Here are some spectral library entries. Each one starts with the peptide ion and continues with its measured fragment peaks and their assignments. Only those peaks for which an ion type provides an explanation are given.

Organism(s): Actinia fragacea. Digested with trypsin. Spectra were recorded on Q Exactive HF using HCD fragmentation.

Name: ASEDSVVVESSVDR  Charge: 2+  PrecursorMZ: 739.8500
• moz=102.055; int=9; ann=imm(E)
• moz=159.076; int=17; ann=b2
• moz=175.118; int=24; ann=y1
• moz=270.107; int=13; ann=b3-18
• moz=314.096; int=16; ann=internal-SED-18
• moz=332.106; int=13; ann=internal-SED
• moz=403.145; int=9; ann=b4
• moz=472.163; int=10; ann=b5-18
• moz=563.273; int=20; ann=y5
• moz=571.235; int=8; ann=b6-18
• moz=589.242; int=9; ann=b6
• moz=692.319; int=35; ann=y6
• moz=791.384; int=66; ann=y7
• moz=890.454; int=100; ann=y8
• moz=989.518; int=26; ann=y9
• moz=1076.550; int=19; ann=y10
• moz=1191.571; int=14; ann=y11
ID confidence: very high

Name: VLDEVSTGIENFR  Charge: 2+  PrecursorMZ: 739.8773
• moz=120.080; int=19; ann=imm(F)
• moz=175.118; int=6; ann=y1
• moz=185.164; int=40; ann=a2
• moz=201.122; int=3; ann=internal-LD-28
• moz=213.159; int=15; ann=b2
• moz=217.081; int=3; ann=internal-DE-28
• moz=229.117; int=11; ann=internal-LD
• moz=245.076; int=19; ann=internal-DE
• moz=322.186; int=4; ann=y2
• moz=328.185; int=21; ann=b3
• moz=344.143; int=15; ann=internal-DEV
• moz=358.158; int=14; ann=internal-LDE
• moz=429.233; int=8; ann=a4
• moz=436.228; int=9; ann=y3
• moz=457.227; int=19; ann=b4
• moz=528.299; int=5; ann=a5
• moz=556.294; int=3; ann=b5
• moz=565.269; int=11; ann=y4
• moz=678.351; int=5; ann=y5
• moz=735.375; int=24; ann=y6
• moz=836.423; int=25; ann=y7
• moz=905.443; int=5; ann=y8-18
• moz=906.431; int=3; ann=y8-17
• moz=923.453; int=100; ann=y8
• moz=1022.522; int=28; ann=y9
• moz=1133.553; int=4; ann=y10-18
• moz=1151.562; int=16; ann=y10
• moz=1248.578; int=3; ann=y11-18
• moz=1266.590; int=45; ann=y11
ID confidence: very high

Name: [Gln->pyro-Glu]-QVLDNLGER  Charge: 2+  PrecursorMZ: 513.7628
• moz=101.071; int=30; ann=imm(Q)
• moz=175.118; int=38; ann=y1
• moz=183.112; int=52; ann=a2
• moz=324.190; int=17; ann=b3
• moz=343.159; int=20; ann=internal-LDN
• moz=361.181; int=75; ann=y3
• moz=474.265; int=32; ann=y4
• moz=571.280; int=13; ann=y5-17
• moz=588.305; int=73; ann=y5
• moz=666.341; int=11; ann=b6
• moz=686.306; int=23; ann=y6-17
• moz=703.333; int=100; ann=y6
• moz=799.392; int=12; ann=y7-17
• moz=816.417; int=19; ann=y7
ID confidence: very high

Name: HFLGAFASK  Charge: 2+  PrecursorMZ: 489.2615
• moz=110.071; int=100; ann=imm(H)
• moz=120.080; int=42; ann=imm(F)
• moz=129.102; int=41; ann=y1-18
• moz=130.086; int=25; ann=y1-17
• moz=143.117; int=4; ann=internal-LG-28
• moz=147.112; int=38; ann=y1
• moz=171.112; int=4; ann=internal-LG
• moz=216.133; int=7; ann=y2-18
• moz=234.144; int=20; ann=y2
• moz=257.139; int=39; ann=a2
• moz=276.133; int=9; ann=internal-GAF
• moz=285.133; int=47; ann=b2
• moz=305.181; int=10; ann=y3
• moz=347.170; int=6; ann=internal-GAFA
• moz=380.206; int=16; ann=b3-18
• moz=398.216; int=6; ann=b3
• moz=452.249; int=6; ann=y4
• moz=526.273; int=12; ann=b5
• moz=580.304; int=14; ann=y6
• moz=645.347; int=4; ann=a6
• moz=673.339; int=13; ann=b6
• moz=693.391; int=24; ann=y7
• moz=744.376; int=6; ann=b7
• moz=840.455; int=17; ann=y8
ID confidence: very high